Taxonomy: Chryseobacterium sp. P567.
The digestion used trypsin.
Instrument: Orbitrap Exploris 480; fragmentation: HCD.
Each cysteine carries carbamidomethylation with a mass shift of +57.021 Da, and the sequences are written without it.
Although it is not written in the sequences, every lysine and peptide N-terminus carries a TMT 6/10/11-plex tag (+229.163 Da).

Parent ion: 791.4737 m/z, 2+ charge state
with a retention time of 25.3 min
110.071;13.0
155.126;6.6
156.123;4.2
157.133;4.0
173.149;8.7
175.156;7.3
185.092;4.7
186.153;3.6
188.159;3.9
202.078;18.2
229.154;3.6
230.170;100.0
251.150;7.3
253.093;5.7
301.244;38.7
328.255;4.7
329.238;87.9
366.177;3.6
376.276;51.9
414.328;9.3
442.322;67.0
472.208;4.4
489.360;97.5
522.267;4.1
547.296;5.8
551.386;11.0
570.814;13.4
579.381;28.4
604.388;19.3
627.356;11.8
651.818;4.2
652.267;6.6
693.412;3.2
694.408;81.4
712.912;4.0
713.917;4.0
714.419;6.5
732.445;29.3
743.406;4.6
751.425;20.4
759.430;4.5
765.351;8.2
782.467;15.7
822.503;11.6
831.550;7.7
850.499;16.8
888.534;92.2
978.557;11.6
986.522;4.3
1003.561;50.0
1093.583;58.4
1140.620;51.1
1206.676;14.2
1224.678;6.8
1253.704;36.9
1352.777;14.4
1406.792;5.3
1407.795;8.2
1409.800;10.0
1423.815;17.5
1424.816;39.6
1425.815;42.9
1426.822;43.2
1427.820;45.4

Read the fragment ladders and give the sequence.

The precursor m/z of 791.4737 at charge 2+ translates to a neutral mass of 1580.933 Da.

The y-ion series, read from the C-terminus, with a start of 19.018 (water plus a proton):
y1 376.276: +357.258 = K(+229.16)
y2 489.360: +113.084 = L/I
y3 604.388: +115.028 = D
y4 732.445: +128.057 = Q
y? 888.534: +156.089 = a gap that could be R, or G + V
y? 1003.561: +115.027 = a gap consistent with D
y? 1140.620: +137.059 = H
y? 1253.704: +113.084 = L/I
Going from the last y ion to the whole peptide (MH+): 328.24 = V with the terminal +229.16

Here is the b series, read from the N-terminus and starting from a proton (1.007):
b1 329.238: +328.231 = V with the terminal +229.16
b2 442.322: +113.084 = L/I
b3 579.381: +137.059 = H
b4 694.408: +115.027 = a gap consistent with D
b5 751.425: +57.017 = G
b6 850.499: +99.074 = V
b7 978.557: +128.058 = Q
b8 1093.583: +115.026 = D
b9 1206.676: +113.093 = L/I
Going from the last b ion to the whole peptide (MH+ minus water): 357.25 = K(+229.16)

Sequence with mass gaps: VLH<115.027>GVQDLK. Each L may be isoleucine.

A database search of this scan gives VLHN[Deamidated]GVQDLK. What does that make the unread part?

115.027 Da is N[Deamidated], whose residues add up to 115.027.
The whole peptide comes to 1580.929 Da, against 1580.933 measured.

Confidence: 0.99
Assigned peaks: intact tag (230.170); y2 (489.360); y6 (888.534); b1 (329.238); b4 (694.408); b2 (442.322); b8 (1093.583); y1 (376.276); y8 (1140.620); y7 (1003.561); a1 (301.244); y9 (1253.704); y4 (732.445); b3 (579.381); b5 (751.425); y3 (604.388); b6 (850.499); p-H2O 2+ (782.467); b9 (1206.676); y8 2+ (570.814); immonium H (110.071); y9 2+ (627.356); a6 (822.503); b7 (978.557); a3 (551.386); a2 (414.328); int. LH (251.150); b8 2+ (547.296); int. HN[Deamidated] (253.093); int. LHN[Deamidated] (366.177)